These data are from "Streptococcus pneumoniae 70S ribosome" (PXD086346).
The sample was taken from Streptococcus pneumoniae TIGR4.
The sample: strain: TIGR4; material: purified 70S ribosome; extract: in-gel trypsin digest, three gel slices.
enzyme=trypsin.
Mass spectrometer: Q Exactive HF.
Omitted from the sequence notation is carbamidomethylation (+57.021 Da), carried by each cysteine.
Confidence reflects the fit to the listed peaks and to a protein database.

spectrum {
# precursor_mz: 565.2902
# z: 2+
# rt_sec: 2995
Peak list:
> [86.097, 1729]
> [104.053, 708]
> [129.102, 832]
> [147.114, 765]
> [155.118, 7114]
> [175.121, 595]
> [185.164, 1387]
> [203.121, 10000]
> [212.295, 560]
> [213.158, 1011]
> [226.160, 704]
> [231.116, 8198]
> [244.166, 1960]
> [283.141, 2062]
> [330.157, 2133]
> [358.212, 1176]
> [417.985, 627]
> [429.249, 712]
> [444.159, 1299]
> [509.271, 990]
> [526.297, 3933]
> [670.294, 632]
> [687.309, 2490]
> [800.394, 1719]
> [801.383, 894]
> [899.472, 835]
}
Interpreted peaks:
147.11 y1 +K
244.17 y2 +P
687.31 y6
800.39 y7 +I
899.47 y8 +V
231.12 b2 +VM
129.10 y1-H2O
670.29 y6-NH3
203.12 a2
185.16 internal VI-CO
213.16 internal VI
444.16 internal CPAN[Deamidated]
86.10 Imm-L/I
104.05 Imm-M
Sequence: VMVICPAN[Deamidated]PK (about even, 45%); else other (about even, 55%)
Neutral mass: 1128.566 Da